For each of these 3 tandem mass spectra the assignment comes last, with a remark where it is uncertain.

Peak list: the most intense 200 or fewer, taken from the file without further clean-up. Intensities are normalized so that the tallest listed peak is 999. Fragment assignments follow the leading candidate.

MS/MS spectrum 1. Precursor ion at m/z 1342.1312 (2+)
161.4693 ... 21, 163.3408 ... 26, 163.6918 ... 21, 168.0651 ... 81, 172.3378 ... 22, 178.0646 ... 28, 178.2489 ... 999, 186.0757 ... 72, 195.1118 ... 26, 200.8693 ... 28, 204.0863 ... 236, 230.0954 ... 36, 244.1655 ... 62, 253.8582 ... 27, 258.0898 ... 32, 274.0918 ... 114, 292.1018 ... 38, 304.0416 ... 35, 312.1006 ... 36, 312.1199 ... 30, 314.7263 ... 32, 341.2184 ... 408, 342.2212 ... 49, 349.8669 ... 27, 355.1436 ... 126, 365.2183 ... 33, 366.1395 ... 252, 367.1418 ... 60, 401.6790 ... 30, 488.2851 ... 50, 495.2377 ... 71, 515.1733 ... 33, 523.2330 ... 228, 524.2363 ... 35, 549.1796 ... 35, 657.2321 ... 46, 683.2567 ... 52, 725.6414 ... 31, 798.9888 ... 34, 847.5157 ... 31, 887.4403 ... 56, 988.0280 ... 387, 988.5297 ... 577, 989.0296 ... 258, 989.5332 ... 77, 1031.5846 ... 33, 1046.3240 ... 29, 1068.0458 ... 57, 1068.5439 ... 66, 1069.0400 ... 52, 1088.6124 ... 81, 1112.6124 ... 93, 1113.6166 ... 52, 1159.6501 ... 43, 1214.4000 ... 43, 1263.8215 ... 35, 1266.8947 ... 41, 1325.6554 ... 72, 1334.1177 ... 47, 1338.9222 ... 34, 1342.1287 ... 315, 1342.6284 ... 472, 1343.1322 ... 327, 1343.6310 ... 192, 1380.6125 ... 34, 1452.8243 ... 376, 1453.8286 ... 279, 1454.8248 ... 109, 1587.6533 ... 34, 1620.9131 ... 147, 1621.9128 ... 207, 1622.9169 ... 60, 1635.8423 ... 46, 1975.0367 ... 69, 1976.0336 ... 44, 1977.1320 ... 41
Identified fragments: y2 (244.1655); y3 (341.2184); y4 (488.2851); y9 (1031.5846); y10 (1088.6124); y11 (1159.6501); y14 (1452.8243); y16 (1620.9131); y19 (1975.0367); y19²⁺ (988.0280); y20²⁺ (1068.0458); b4 (549.1796); precursor²⁺ (1342.1287); int(C(cam)PP) (355.1436); int(APPV) (365.2183); int(C(cam)PPC(cam)) (515.1733); int(PPC(cam)PA) (523.2330); y3+i (342.2212); int(PPC(cam)PA)+i (524.2363); y19²⁺+i (988.5297); y19²⁺+2i (989.0296); y19²⁺+3i (989.5332); y20²⁺+i (1068.5439); y20²⁺+2i (1069.0400); precursor²⁺+i (1342.6284); precursor²⁺+2i (1343.1322); precursor²⁺+3i (1343.6310); y14+i (1453.8286); y14+2i (1454.8248); y16+i (1621.9128); y16+2i (1622.9169); y19+i (1976.0336)
ID: C(cam)C(cam)VEC(cam)PPC(cam)PAPPVAGPSVFLFPPK (90%)
Theoretical neutral mass: 2682.2467 Da | Organism: Homo sapiens

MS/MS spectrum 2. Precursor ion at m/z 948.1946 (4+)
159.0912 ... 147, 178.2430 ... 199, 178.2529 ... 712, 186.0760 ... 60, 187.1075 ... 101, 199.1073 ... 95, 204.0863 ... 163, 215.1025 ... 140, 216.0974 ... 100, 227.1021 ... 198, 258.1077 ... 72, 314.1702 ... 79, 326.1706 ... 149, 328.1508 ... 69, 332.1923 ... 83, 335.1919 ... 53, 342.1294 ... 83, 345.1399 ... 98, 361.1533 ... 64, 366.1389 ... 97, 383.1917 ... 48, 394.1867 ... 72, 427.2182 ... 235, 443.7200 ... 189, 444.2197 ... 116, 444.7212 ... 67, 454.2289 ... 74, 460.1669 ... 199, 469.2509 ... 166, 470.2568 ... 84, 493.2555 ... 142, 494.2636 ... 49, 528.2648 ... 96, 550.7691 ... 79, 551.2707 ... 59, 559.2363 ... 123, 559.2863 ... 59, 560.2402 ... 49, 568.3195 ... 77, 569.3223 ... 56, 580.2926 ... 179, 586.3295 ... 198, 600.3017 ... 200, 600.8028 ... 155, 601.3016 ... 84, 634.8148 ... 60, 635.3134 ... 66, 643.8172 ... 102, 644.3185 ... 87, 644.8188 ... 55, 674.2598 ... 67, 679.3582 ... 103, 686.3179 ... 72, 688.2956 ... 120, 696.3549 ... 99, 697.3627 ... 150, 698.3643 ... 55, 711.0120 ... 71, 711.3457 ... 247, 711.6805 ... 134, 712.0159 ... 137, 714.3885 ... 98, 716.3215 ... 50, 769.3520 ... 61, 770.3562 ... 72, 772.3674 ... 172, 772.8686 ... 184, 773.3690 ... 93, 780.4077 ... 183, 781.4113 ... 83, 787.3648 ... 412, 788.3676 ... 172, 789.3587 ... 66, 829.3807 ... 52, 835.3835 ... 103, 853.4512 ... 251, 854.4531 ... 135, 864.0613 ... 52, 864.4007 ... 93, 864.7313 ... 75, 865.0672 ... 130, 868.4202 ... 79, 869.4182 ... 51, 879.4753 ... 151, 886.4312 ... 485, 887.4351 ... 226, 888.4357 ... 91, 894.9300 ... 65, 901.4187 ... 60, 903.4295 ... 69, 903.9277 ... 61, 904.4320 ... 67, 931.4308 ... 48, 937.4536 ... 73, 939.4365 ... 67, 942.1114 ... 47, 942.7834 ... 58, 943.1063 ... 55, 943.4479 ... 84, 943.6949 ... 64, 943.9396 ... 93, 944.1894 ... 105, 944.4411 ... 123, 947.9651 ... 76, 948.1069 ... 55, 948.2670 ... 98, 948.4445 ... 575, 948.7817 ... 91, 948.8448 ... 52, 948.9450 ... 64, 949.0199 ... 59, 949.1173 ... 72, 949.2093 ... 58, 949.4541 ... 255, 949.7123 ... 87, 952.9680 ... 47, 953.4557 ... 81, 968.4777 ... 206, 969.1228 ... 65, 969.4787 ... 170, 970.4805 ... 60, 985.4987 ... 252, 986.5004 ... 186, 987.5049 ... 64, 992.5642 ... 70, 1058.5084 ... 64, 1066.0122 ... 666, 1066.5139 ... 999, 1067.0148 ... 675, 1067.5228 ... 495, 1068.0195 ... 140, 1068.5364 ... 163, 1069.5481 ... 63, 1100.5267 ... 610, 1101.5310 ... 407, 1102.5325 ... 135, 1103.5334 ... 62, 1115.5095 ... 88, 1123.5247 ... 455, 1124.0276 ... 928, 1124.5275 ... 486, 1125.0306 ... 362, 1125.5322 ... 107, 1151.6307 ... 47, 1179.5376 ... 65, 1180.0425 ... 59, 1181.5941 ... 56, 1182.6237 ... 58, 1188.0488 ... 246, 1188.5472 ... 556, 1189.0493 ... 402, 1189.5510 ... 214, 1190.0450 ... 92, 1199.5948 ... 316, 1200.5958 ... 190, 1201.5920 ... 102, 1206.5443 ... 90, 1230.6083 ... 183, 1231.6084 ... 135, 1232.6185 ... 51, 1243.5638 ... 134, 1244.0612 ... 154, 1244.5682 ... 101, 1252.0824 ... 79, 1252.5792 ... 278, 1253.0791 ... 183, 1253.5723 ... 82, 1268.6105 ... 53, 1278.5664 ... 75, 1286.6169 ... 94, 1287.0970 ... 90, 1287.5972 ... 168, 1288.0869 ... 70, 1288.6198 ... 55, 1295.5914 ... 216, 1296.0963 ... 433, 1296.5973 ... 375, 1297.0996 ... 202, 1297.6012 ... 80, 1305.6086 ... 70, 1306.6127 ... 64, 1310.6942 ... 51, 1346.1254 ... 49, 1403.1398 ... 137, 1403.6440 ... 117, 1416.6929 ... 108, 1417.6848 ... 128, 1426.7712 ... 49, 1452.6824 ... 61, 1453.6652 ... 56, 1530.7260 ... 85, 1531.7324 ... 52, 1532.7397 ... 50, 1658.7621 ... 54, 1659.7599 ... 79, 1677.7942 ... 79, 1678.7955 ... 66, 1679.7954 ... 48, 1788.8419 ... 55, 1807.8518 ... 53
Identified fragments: y3 (332.1923); y4 (469.2509); y5 (568.3195); y6 (697.3627); y8 (853.4512); y9 (968.4777); y11 (1230.6083); y12 (1416.6929); y13 (1530.7260); y14 (1677.7942); y15²⁺ (903.4295); y16²⁺ (952.9680); y18²⁺ (1066.0122); y18³⁺ (711.0120); y19²⁺ (1123.5247); y20²⁺ (1188.0488); y21²⁺ (1252.5792); y21³⁺ (835.3835); y22²⁺ (1296.0963); y22³⁺ (864.4007); y24²⁺ (1403.1398); y25²⁺ (1452.6824); b2 (199.1073); b3 (328.1508); b4 (427.2182); b5 (528.2648); b6 (688.2956); b7 (787.3648); b8 (886.4312); b9 (985.4987); b10 (1100.5267); b11 (1199.5948); b12 (1286.6169); y6-H2O (679.3582); y15-NH3 (1788.8419); y20-NH3²⁺ (1179.5376); y21-H2O²⁺ (1243.5638); b7-H2O (769.3520); b8-H2O (868.4202); b11-H2O (1181.5941); b12-H2O (1268.6105); precursor-H2O⁴⁺ (943.6949); int(VS) (187.1075); int(VD) (215.1025); int(PE) (227.1021); int(VVD) (314.1702); int(PEV) (326.1706); int(EDP) (342.1294); int(VTC(cam)) (361.1533); int(PEVQ) (454.2289); int(PEVQF) (601.3016); int(PEVTC(cam)V) (686.3179); imm W (159.0912); y4+i (470.2568); y5+i (569.3223); y6+i (698.3643); b7+i (788.3676); y8+i (854.4531); y22³⁺+i (864.7313); y22³⁺+2i (865.0672); b8-H2O+i (869.4182); b8+i (887.4351); b8+2i (888.4357); y15²⁺+i (903.9277); y15²⁺+2i (904.4320); precursor-H2O⁴⁺+i (943.9396); precursor-H2O⁴⁺+2i (944.1894); precursor-H2O⁴⁺+3i (944.4411); y9+i (969.4787); y9+2i (970.4805); b9+i (986.5004); b9+2i (987.5049); y18²⁺+i (1066.5139); y18²⁺+2i (1067.0148); y18²⁺+3i (1067.5228); b10+i (1101.5310); b10+2i (1102.5325); b10+3i (1103.5334); y19²⁺+i (1124.0276); y19²⁺+2i (1124.5275); y19²⁺+3i (1125.0306); y20-NH3²⁺+i (1180.0425); y20²⁺+i (1188.5472); y20²⁺+2i (1189.0493); y20²⁺+3i (1189.5510); b11+i (1200.5958); b11+2i (1201.5920); y11+i (1231.6084); y11+2i (1232.6185); y21-H2O²⁺+i (1244.0612); y21-H2O²⁺+2i (1244.5682); y21²⁺+i (1253.0791); y21²⁺+2i (1253.5723); y22²⁺+i (1296.5973); y22²⁺+2i (1297.0996); y22²⁺+3i (1297.6012); y24²⁺+i (1403.6440); y12+i (1417.6848); y13+i (1531.7324); y13+2i (1532.7397); y14+i (1678.7955); y14+2i (1679.7954)
ID: TPEVTC(cam)VVVDVSQ(deam)EDPEVQFNWYVDGVEVHNAK (55%); alternatively TPEVTC(cam)VVVDVSQEDPEVQ(deam)FNWYVDGVEVHNAK (25%); alternatively TPEVTC(cam)VVVDVSQEDPEVQFNWYVDGVEVHNAK isolated at M+1 (5%); alternatively something else (15%)
Organism: Homo sapiens

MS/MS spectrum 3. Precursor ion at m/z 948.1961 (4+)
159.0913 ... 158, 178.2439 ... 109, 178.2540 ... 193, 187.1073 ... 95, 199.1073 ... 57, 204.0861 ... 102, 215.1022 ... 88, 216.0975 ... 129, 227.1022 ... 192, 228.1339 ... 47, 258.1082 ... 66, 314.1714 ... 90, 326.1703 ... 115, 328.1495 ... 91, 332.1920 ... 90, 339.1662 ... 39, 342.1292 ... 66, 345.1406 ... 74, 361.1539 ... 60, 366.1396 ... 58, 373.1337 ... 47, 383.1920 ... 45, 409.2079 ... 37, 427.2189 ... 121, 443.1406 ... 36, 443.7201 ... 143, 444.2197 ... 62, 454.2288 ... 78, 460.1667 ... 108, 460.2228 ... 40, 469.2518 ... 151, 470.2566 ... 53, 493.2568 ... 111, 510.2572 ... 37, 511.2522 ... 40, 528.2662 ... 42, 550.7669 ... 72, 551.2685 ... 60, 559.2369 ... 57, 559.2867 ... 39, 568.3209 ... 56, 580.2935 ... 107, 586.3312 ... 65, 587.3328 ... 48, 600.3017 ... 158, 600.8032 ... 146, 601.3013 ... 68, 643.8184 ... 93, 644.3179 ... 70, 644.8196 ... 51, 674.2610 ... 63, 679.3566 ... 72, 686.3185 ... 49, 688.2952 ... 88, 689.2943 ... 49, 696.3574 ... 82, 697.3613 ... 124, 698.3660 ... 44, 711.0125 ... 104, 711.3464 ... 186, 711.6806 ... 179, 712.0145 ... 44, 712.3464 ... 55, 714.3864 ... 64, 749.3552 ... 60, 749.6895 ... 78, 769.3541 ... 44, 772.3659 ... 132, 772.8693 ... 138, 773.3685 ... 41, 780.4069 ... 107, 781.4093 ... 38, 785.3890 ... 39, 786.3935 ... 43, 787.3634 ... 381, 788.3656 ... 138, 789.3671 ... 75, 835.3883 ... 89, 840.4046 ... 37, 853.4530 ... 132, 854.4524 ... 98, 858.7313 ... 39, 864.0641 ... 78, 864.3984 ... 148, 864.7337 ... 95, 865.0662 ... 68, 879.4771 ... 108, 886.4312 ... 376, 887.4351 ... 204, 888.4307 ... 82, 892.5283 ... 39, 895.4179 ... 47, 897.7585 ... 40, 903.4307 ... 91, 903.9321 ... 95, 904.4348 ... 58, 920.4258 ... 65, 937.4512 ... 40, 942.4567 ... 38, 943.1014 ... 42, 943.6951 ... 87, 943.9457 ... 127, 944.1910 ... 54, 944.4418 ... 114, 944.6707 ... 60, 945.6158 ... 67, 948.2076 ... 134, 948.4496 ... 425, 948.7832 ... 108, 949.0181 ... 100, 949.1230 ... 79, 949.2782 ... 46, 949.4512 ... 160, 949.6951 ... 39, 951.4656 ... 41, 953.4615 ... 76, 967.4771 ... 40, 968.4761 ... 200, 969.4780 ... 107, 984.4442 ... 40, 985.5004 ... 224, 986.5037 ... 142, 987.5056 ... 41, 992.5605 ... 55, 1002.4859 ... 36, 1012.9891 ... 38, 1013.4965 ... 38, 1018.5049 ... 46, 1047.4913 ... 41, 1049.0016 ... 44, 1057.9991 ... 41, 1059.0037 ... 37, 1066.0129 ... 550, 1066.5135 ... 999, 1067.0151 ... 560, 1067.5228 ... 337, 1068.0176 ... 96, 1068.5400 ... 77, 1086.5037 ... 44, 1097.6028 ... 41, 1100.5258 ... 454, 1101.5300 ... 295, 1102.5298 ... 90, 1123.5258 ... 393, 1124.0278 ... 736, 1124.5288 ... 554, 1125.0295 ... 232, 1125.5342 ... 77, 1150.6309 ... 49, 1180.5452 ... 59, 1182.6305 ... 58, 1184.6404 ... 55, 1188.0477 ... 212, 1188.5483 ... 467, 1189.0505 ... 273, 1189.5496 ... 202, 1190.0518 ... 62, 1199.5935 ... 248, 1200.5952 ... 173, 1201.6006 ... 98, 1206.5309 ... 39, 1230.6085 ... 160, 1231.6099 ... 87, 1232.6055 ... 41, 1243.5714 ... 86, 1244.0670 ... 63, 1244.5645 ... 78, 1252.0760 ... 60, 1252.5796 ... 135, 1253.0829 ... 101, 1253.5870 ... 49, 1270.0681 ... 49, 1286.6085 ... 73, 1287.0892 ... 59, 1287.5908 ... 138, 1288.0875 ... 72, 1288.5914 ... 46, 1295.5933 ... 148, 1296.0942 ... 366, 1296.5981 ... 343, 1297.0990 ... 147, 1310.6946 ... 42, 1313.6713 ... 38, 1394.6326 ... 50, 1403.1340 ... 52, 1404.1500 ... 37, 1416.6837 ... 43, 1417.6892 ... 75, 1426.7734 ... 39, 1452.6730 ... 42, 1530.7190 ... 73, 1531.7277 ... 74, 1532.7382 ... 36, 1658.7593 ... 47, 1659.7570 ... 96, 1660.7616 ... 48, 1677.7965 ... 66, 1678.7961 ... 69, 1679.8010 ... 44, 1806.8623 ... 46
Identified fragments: y3 (332.1920); y4 (469.2518); y5 (568.3209); y6 (697.3613); y8 (853.4530); y9 (968.4761); y11 (1230.6085); y12 (1416.6837); y13 (1530.7190); y14 (1677.7965); y15 (1806.8623); y16²⁺ (953.4615); y18²⁺ (1066.5135); y18³⁺ (711.3464); y19²⁺ (1124.0278); y20²⁺ (1188.5483); y21²⁺ (1252.5796); y21³⁺ (835.3883); y22²⁺ (1296.0942); y22³⁺ (864.3984); y24²⁺ (1403.1340); y25²⁺ (1452.6730); b2 (199.1073); b3 (328.1495); b4 (427.2189); b5 (528.2662); b6 (688.2952); b7 (787.3634); b8 (886.4312); b9 (985.5004); b10 (1100.5258); b11 (1199.5935); b15 (1658.7593); y6-H2O (679.3566); y9-NH3 (951.4656); y15-NH3²⁺ (895.4179); y18-NH3²⁺ (1057.9991); y21-H2O²⁺ (1243.5714); y22-H2O²⁺ (1287.0892); y22-NH3²⁺ (1287.5908); y24-NH3²⁺ (1394.6326); b4-H2O (409.2079); b5-H2O (510.2572); b7-H2O (769.3541); b9-H2O (967.4771); precursor-H2O⁴⁺ (943.6951); precursor-NH3⁴⁺ (943.9457); int(VS) (187.1073); int(VD) (215.1022); int(SQ) (216.0975); int(PE) (227.1022); int(QE) (258.1082); int(VVD) (314.1714); int(PEV) (326.1703); int(EDP) (342.1292); int(SQE) (345.1406); int(VTC(cam)) (361.1539); int(QED) (373.1337); int(SQED) (460.1667); int(VTC(cam)V) (460.2228); int(PEVTC(cam)V) (686.3185); imm W (159.0913); y4+i (470.2566); b6+i (689.2943); y6+i (698.3660); y18³⁺+i (711.6806); y18³⁺+2i (712.0145); y18³⁺+3i (712.3464); b7+i (788.3656); b7+2i (789.3671); y8+i (854.4524); y22³⁺+i (864.7337); y22³⁺+2i (865.0662); b8+i (887.4351); b8+2i (888.4307); precursor-NH3⁴⁺+i (944.1910); precursor-NH3⁴⁺+2i (944.4418); y9+i (969.4780); b9+i (986.5037); b9+2i (987.5056); y18²⁺+i (1067.0151); y18²⁺+2i (1067.5228); y18²⁺+3i (1068.0176); b10+i (1101.5300); b10+2i (1102.5298); y19²⁺+i (1124.5288); y19²⁺+2i (1125.0295); y19²⁺+3i (1125.5342); y20²⁺+i (1189.0505); y20²⁺+2i (1189.5496); y20²⁺+3i (1190.0518); b11+i (1200.5952); b11+2i (1201.6006); y11+i (1231.6099); y11+2i (1232.6055); y21-H2O²⁺+i (1244.0670); y21-H2O²⁺+2i (1244.5645); y21²⁺+i (1253.0829); y21²⁺+2i (1253.5870); y22-NH3²⁺+i (1288.0875); y22-NH3²⁺+2i (1288.5914); y22²⁺+i (1296.5981); y22²⁺+2i (1297.0990); y13+i (1531.7277); y13+2i (1532.7382); y14+i (1678.7961); y14+2i (1679.8010)
ID: TPEVTC(cam)VVVDVSQEDPEVQ(deam)FNWYVDGVEVHNAK (45%); alternatively TPEVTC(cam)VVVDVSQ(deam)EDPEVQFNWYVDGVEVHNAK (30%); alternatively TPEVTC(cam)VVVDVSQEDPEVQFNWYVDGVEVHNAK isolated at M+1 (15%); alternatively something else (10%)
Organism: Homo sapiens

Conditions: Material from Homo sapiens was analysed. The enzyme used for digestion was trypsin. Fragmentation was carried out by HCD, with Orbitrap Fusion Lumos as the instrument.